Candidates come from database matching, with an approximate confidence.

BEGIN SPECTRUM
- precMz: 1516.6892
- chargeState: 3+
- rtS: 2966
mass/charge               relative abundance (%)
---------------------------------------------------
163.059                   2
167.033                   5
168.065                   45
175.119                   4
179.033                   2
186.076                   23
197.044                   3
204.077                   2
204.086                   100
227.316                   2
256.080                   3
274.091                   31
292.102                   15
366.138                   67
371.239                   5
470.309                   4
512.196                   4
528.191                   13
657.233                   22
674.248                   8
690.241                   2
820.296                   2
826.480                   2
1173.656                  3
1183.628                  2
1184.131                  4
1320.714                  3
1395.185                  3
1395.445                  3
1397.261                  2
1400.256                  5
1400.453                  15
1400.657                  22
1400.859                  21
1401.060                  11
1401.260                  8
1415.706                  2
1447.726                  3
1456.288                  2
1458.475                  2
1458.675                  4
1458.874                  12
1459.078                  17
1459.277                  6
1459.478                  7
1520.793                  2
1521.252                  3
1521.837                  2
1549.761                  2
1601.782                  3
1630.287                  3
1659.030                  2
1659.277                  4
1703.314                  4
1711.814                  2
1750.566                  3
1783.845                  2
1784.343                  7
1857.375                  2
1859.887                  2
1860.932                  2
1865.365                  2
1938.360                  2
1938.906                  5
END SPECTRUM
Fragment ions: nothing assigned
Assignment: no peptide assigned
Neutral mass: 4547.046 Da

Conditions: Recorded for this sample: material: plasma. The sample was digested using trypsin. Fragment ions were generated by HCD.